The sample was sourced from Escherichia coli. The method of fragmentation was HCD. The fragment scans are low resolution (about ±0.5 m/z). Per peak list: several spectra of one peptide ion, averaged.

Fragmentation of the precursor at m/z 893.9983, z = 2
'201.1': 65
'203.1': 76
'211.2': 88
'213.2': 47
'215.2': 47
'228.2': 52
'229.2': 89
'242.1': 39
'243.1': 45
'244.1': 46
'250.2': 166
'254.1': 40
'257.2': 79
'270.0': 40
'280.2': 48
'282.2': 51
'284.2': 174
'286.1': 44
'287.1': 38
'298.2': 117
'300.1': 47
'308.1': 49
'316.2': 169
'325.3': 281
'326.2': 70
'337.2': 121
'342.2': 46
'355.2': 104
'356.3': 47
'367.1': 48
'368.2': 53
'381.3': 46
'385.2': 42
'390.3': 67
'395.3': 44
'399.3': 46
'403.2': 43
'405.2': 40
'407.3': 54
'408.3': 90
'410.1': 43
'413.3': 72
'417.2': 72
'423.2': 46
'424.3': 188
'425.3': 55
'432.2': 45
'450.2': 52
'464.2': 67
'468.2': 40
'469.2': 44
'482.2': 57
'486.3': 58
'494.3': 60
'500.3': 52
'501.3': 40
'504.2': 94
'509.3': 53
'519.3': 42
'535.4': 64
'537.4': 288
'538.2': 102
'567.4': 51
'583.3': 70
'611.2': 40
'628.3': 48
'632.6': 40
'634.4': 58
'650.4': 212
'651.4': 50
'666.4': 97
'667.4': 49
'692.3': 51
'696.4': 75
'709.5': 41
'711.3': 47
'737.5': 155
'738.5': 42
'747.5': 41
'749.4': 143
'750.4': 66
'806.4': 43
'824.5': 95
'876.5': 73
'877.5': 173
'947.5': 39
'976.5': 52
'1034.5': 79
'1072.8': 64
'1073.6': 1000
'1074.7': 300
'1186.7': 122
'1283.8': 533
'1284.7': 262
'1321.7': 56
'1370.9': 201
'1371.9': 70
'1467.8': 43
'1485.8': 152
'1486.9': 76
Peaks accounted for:
650.4 y6+
749.4 y7+
877.5 y8+
976.5 y9+
1073.6 y10+
537.4 y10++
1186.7 y11+
1283.8 y12+
1370.9 y13+
1485.8 y14+
417.2 b4+
504.2 b5+
385.2 y4-NH3+
1467.8 y14-H2O+
284.2 b3-H2O+
486.3 b5-H2O+
583.3 b6-H2O+
696.4 b7-H2O+
651.4 y6+ 13C
750.4 y7+ 13C
1074.7 y10+ 13C
1284.7 y12+ 13C
1371.9 y13+ 13C
1486.9 y14+ 13C
Putative peptide: TSLDSPLPVQVL[+6.0201]EASPK - almost certain
Formula: C73[13C]6H133N19O27
Intensity explained: 46%
Protein: Sulfate/thiosulfate import ATP-binding protein CysA (cysA, P16676)
Residues: 286-302
Taxon: Escherichia coli